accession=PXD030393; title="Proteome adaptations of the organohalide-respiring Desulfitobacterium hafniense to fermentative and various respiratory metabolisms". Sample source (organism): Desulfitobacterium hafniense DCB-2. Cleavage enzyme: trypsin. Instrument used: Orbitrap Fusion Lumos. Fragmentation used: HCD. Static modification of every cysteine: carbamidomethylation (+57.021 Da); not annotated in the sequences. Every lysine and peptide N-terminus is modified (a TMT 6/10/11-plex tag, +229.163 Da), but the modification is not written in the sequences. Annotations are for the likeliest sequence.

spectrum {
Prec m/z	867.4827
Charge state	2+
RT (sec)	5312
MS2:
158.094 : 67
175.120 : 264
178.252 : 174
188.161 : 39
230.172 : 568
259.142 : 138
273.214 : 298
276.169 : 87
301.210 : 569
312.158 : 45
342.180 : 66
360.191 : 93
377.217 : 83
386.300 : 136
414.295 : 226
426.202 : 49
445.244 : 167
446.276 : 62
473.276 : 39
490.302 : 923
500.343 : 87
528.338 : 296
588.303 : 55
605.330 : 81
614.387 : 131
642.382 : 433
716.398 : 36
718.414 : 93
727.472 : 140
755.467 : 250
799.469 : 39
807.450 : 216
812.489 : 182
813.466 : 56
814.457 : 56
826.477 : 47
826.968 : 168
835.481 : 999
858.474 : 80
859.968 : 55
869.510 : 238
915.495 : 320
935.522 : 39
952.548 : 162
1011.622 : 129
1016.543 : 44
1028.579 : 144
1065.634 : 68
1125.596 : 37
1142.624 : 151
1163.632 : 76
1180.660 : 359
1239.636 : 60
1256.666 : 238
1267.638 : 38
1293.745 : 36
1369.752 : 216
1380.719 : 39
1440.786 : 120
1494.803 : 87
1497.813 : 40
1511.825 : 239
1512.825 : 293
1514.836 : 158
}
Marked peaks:
y1-NH3	158.094
y1	175.120
tag ion	230.172
y2-NH3	259.142
a1	273.214
y2	276.169
b1	301.210
int. LNN	342.180
y3-NH3	360.191
y3	377.217
a2	386.300
b2	414.295
y4-NH3	473.276
y4	490.302
a3	500.343
b3	528.338
y5-NH3	588.303
y5	605.330
a4	614.387
b4	642.382
y6	718.414
a5	727.472
b5	755.467
b6	812.489
p-CH4SO^2	835.481
p-H2O^2	858.474
b7	869.510
y9-CH4SO	915.495
b8-CH4SO	952.548
b8	1016.543
y10-CH4SO	1028.579
b9-CH4SO	1065.634
y11-CH4SO	1142.624
b10-CH4SO	1180.660
y12-CH4SO	1256.666
b11-CH4SO	1293.745
y13-CH4SO	1369.752
b12-H2O	1440.786
Interpretation: ALNNLGGM(+15.99)IDITTR [99%]
PTMs: oxidation on M8; Chemical formula: C70[13C]4H129N20[15N]O24S; Calculated monoisotopic mass: 1732.9345 Da; Precursor mass error: +9.4 ppm; Matched intensity: 78%; Cleavages seen: 13 of 13